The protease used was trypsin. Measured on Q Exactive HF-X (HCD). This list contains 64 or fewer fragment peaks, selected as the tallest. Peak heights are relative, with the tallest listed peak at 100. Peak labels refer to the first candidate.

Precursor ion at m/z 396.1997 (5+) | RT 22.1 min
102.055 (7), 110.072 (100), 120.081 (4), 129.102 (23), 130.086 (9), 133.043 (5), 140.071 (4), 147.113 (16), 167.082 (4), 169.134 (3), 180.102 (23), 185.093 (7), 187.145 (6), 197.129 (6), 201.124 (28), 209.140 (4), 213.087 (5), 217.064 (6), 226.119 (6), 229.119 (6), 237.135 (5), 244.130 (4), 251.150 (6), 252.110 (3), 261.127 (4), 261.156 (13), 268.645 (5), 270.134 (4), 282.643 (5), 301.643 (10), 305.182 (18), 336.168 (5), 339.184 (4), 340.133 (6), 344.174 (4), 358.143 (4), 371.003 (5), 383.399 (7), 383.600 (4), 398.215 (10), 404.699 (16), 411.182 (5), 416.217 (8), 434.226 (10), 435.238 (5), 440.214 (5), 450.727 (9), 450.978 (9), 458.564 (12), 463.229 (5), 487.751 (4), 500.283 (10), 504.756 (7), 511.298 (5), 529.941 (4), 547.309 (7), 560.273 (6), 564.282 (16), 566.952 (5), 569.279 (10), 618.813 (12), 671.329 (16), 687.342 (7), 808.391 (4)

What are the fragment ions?
y1 147.11 | y2 261.16 | y3 398.22 | y4 511.30 | y5 671.33 | y5²⁺ 336.17 | y6 808.39 | y6²⁺ 404.70 | y6³⁺ 270.13 | y8²⁺ 504.76 | y9²⁺ 569.28 | y10²⁺ 618.81 | y11²⁺ 687.34 | y11³⁺ 458.56 | y13³⁺ 529.94 | y14⁵⁺ 344.17 | b2 261.13 | y1-H2O 129.10 | y1-NH3 130.09 | y2-NH3 244.13 | y9-H2O²⁺ 560.27 | b2-CH4SO 197.13 | prec-CH4SO⁵⁺ 383.40 | SL internal 201.12 | HV-CO internal 209.14 | VE internal 229.12 | HV internal 237.14 | LH internal 251.15 | HN internal 252.11 | LHC[Carbamidomethyl] internal 411.18 | imm. E 102.06 | imm. H 110.07 | imm. C(cam) 133.04 | prec-CH4SO⁵⁺ 13C 383.60

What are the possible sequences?
LM[Oxidation]ETLHVESLHC[Carbamidomethyl]LHNK
Probability: 99%